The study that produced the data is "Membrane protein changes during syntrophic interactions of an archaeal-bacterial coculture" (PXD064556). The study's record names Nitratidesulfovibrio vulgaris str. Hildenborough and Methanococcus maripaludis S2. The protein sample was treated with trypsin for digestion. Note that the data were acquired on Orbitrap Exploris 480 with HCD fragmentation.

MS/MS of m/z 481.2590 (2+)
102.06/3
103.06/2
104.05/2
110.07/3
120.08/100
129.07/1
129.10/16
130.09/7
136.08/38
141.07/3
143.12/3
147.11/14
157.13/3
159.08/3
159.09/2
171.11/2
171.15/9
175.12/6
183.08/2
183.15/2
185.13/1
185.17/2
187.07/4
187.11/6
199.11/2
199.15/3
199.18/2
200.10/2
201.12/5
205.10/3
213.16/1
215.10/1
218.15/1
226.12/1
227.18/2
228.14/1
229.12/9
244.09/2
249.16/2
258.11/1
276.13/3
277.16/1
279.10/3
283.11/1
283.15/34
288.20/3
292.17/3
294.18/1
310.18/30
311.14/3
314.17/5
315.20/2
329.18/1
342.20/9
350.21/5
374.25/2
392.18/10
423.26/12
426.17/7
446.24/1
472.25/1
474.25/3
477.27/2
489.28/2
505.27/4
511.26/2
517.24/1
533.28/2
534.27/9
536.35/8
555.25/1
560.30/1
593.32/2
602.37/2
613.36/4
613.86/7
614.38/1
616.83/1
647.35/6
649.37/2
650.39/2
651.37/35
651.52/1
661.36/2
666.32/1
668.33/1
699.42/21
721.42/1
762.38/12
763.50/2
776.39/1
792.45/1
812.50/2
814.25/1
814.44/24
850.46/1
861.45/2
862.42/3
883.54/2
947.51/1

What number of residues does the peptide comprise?
Length: 7 residues.

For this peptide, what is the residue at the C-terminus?
K, lysine.

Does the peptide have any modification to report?
No, none.

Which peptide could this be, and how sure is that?
FYDIIYK
Estimated probability: 0.99

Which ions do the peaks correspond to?
147.11 (y(1)+ +K), 310.18 (y(2)+ +Y), 423.26 (y(3)+ +I), 536.35 (y(4)+ +I), 651.37 (y(5)+ +D), 814.44 (y(6)+ +Y), 426.17 (b(3)+ +FYD), 129.10 (y(1)-H2O+), 130.09 (y(1)-NH3+), 292.17 (y(2)-H2O+), 283.15 (a(2)+), 472.25 (precursor-H2O++), 199.18 (internal II-CO), 201.12 (internal DI-CO), 227.18 (internal II), 229.12 (internal DI), 249.16 (internal IY-CO), 277.16 (internal IY), 279.10 (internal YD), 342.20 (internal DII), 392.18 (internal YDI), 505.27 (internal YDII), 120.08 (Imm-F), 136.08 (Imm-Y)

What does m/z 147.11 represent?
m/z 147.11 represents y(1)+, namely the last residue (K), charge 1+.